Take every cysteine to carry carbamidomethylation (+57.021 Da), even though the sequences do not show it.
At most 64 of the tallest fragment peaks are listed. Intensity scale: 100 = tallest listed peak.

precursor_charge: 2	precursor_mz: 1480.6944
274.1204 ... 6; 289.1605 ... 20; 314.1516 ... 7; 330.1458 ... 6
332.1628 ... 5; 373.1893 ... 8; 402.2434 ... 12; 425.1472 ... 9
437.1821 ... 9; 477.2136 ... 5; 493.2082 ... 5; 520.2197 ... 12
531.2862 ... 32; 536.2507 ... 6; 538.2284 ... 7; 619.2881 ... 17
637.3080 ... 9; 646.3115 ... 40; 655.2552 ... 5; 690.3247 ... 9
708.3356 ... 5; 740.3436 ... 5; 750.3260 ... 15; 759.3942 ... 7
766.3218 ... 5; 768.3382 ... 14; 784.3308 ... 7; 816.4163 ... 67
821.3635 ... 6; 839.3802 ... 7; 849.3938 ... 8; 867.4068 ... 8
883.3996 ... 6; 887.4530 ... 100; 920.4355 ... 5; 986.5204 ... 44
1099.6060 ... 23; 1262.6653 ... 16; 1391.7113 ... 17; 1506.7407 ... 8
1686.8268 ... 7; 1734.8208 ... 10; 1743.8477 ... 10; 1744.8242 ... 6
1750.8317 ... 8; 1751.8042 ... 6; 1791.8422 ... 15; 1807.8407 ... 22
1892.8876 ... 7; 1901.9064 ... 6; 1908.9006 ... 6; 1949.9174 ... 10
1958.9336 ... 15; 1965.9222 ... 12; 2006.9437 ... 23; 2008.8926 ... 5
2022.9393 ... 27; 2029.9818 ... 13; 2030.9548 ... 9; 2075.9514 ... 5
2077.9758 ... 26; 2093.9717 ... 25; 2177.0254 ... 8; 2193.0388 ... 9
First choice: MVTYCLVAGGTGPM(ox)DEYLVAGIDEINR
Chance of being right: 99%
PTMs: oxidation on M14
Monoisotopic mass: 2959.3766 Da
Explained intensity: 75%
Precursor neutral mass: 2959.374 Da
Peak identities: 274.1204 is internal-CL, 289.1605 is y2, 314.1516 is b3-H2O, 332.1628 is b3, 373.1893 is internal-CLV, 402.2434 is y3, 425.1472 is internal-TYC, 437.1821 is internal-YCL, 477.2136 is b4-H2O, 531.2862 is y4, 536.2507 is internal-YCLV, 538.2284 is internal-TYCL, 646.3115 is y5, 655.2552 is b5, 740.3436 is a6, 750.3260 is b6-H2O, 759.3942 is y6, 768.3382 is b6, 816.4163 is y7, 849.3938 is b7-H2O, 867.4068 is b7, 887.4530 is y8, 920.4355 is b8-H2O, 986.5204 is y9, 1099.6060 is y10, 1262.6653 is y11, 1391.7113 is y12, 1506.7407 is y13, 1686.8268 is y15-CH4SO, 1743.8477 is y16-CH4SO, 1750.8317 is y15, 1807.8407 is y16, 1901.9064 is y18-CH4SO, 1908.9006 is y17, 1958.9336 is y19-CH4SO, 1965.9222 is y18, 2022.9393 is y19, 2029.9818 is y20-CH4SO, 2075.9514 is y20-H2O, 2093.9717 is y20, 2193.0388 is y21

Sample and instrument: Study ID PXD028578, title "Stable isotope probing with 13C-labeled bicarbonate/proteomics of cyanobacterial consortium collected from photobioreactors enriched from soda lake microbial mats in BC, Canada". The analysed material came from Phormidium sp. OSCR. Recorded for this sample: material: cell pellet; treatment: 13C-bicarbonate (2% 13C); setting: stirred photobioreactor, 16:8 h light:dark. Proteolytic enzyme: trypsin. How were the spectra acquired? On Q Exactive, using HCD.